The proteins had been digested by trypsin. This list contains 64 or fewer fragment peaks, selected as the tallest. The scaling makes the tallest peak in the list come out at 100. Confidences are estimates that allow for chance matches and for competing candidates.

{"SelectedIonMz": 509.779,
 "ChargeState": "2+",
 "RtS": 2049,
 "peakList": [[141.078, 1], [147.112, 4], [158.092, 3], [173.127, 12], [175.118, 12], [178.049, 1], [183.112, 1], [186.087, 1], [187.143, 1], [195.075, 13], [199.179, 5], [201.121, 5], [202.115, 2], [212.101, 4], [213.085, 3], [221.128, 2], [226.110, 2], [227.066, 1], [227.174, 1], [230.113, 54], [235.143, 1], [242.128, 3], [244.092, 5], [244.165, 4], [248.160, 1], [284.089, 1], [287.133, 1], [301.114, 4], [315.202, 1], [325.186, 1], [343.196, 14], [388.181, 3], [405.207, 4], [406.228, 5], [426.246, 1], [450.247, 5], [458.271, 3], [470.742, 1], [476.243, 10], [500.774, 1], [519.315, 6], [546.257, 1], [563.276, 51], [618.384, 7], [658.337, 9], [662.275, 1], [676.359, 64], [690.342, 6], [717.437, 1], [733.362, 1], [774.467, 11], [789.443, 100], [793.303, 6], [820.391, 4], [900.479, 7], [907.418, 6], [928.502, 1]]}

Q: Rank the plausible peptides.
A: TQLLSATER
Chance of being right: 0.99

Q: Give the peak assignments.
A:
789.443  y7
676.359  y6
230.113  b2
563.276  y5
343.196  b3
173.127  int(LS-CO)
175.118  y1
476.243  y4
900.479  y8-NH3
201.121  int(LS)
450.247  y8-H2O^2+
199.179  int(LL-CO)
212.101  b2-H2O
405.207  y3
213.085  b2-NH3
388.181  y3-NH3
158.092  y1-NH3
202.115  a2
227.174  int(LL)
500.774  parent-H2O^2+
325.186  b3-H2O
287.133  y2-NH3
315.202  a3
183.112  int(LS-H2O)

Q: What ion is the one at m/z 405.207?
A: At m/z 405.207: y3, corresponding to the last 3 residues (TER), charge 1+.